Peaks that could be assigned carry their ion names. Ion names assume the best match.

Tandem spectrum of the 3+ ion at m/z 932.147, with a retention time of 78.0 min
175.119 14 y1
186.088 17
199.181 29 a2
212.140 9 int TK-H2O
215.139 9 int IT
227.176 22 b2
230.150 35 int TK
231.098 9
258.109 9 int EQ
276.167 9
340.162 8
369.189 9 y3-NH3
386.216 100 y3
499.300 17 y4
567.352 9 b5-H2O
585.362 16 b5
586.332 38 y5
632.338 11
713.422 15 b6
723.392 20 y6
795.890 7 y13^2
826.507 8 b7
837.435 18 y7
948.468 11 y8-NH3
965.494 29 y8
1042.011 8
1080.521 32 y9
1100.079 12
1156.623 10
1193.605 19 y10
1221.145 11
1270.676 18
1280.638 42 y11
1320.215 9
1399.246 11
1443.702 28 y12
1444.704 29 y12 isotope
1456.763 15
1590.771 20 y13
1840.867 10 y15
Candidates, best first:
1. LITKEQIQSYFYSLDQNHSIPNR [firm, 99%]
PTMs: none; Chemical formula: C125H192N34O39; Calculated monoisotopic mass: 2793.4086 Da; Matched intensity: 80%; Bond coverage: 17 of 22; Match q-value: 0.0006; Precursor neutral mass: 2793.419 Da; Stretches of unproven order: T3-E5, S9-Y10, P21-N22

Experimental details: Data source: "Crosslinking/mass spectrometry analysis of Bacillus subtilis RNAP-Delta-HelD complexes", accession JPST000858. Proteolysis was carried out with trypsin. The experiment used Orbitrap Fusion Lumos as its mass spectrometer.